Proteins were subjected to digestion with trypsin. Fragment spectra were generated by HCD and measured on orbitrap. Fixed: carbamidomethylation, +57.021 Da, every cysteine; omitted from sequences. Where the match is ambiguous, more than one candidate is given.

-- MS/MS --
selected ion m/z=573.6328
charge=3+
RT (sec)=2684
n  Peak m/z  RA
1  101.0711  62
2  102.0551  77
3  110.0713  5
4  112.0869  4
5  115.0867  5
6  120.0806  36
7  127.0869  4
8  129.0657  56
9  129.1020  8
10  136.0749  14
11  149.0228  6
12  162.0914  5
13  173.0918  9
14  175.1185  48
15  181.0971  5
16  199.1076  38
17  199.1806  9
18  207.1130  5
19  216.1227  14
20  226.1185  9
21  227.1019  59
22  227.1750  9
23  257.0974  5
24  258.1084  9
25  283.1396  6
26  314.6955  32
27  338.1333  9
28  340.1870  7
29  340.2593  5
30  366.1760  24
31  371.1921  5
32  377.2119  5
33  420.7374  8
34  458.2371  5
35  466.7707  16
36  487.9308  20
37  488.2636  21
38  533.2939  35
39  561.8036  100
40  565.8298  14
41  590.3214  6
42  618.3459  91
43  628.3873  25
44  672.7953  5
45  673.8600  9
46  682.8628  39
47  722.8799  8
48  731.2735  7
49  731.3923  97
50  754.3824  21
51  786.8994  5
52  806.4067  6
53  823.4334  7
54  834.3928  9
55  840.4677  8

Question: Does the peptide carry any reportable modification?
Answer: No, none to report.

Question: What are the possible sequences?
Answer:
1. GAEPELGPQPDLPSRR (0.99)

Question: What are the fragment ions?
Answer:
101.0711	a(2)
102.0551	imm(E)
112.0869	imm(R-NH3)
129.0657	b(2)
175.1185	y(1)
199.1076	internal EP-CO
226.1185	internal PQ
227.1019	internal EP
258.1084	b(3)
283.1396	internal GPQ
314.6955	y(5)²⁺
340.1870	internal PEL
420.7374	y(7)²⁺
487.9308	y(13)³⁺
488.2636	y(13)³⁺ iso1
533.2939	y(9)²⁺
561.8036	y(10)²⁺
618.3459	y(11)²⁺
628.3873	y(5)
673.8600	y(12)-H2O²⁺
682.8628	y(12)²⁺
722.8799	y(13)-NH3²⁺
731.3923	y(13)²⁺
823.4334	y(7)-NH3
840.4677	y(7)